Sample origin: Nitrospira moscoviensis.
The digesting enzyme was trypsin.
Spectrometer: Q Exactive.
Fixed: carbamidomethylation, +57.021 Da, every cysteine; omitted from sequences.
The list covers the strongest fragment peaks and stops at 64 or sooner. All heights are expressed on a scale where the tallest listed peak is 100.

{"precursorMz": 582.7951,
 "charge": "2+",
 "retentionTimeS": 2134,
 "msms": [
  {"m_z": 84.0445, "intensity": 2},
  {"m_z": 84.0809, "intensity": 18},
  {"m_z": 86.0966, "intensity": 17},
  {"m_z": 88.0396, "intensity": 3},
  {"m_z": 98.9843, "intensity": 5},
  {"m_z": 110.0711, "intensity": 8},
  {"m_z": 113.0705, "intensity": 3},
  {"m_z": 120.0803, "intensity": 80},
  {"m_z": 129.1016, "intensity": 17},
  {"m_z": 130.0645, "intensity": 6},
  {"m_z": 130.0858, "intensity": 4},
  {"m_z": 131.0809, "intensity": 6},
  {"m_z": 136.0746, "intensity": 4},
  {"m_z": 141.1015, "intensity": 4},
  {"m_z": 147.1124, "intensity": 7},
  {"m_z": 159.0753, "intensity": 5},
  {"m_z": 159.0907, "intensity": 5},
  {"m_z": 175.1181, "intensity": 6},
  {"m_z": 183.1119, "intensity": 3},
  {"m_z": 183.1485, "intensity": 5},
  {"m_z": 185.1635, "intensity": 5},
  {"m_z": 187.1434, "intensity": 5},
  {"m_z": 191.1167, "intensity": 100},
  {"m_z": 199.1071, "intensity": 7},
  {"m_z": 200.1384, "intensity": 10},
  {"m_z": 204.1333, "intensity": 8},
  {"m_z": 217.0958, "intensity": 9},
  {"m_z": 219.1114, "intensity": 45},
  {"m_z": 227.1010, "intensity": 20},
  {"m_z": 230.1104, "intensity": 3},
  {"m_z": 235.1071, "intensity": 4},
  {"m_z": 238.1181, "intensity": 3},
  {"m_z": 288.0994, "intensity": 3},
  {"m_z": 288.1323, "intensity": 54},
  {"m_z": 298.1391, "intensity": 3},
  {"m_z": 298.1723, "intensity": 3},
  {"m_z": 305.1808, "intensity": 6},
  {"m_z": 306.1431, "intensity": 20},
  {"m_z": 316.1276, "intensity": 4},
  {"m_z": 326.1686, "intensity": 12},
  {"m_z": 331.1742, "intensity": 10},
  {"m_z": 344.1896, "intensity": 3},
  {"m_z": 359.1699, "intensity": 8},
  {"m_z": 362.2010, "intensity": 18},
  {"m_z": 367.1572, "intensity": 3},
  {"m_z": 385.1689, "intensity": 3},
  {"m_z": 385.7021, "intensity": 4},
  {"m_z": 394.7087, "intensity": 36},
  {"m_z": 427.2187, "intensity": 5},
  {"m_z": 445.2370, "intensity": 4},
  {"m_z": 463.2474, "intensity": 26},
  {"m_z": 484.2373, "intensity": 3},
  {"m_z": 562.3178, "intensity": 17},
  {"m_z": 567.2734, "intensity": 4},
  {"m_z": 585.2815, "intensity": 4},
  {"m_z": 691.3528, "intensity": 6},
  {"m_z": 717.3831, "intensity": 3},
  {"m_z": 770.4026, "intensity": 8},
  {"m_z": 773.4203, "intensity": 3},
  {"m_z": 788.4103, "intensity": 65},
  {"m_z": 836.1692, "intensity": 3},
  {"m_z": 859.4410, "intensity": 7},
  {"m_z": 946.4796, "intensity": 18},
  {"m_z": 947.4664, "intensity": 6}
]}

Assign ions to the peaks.
147.1124 → y1
204.1333 → y2
305.1808 → y3
362.2010 → y4
463.2474 → y5
562.3178 → y6
691.3528 → y7
788.4103 → y8
394.7087 → y8²⁺
859.4410 → y9
946.4796 → y10
219.1114 → b2
306.1431 → b3
129.1016 → y1-H2O
130.0858 → y1-NH3
344.1896 → y4-H2O
445.2370 → y5-H2O
770.4026 → y8-H2O
385.7021 → y8-H2O²⁺
288.1323 → b3-H2O
359.1699 → b4-H2O
191.1167 → a2
131.0809 → int. SA-CO
159.0753 → int. SA
199.1071 → int. PE-CO
217.0958 → int. FS-H2O
227.1010 → int. PE
235.1071 → int. FS
298.1391 → int. APE
326.1686 → int. PEV
385.1689 → int. SAPE
427.2187 → int. PEVT
484.2373 → int. PEVTG
585.2815 → int. PEVTGT
84.0445 → E-H2O immonium
84.0809 → K-NH3 immonium
120.0803 → F immonium

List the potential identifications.
AFSAPEVTGTGK
Probability correct: 0.99

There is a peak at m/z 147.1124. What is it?
Peak m/z 147.1124 -> y1: the last residue (K), charge 1+.

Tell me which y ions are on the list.
y1, y2, y3, y4, y5, y6, y7, y8, y9 and y10.

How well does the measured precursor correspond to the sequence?
Calculation gives m/z 582.7984, hence an error of -5.7 ppm.

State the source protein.
ACT domain-containing protein (NITMOv2_2302, A0A0K2GCP3), residues 34 to 45.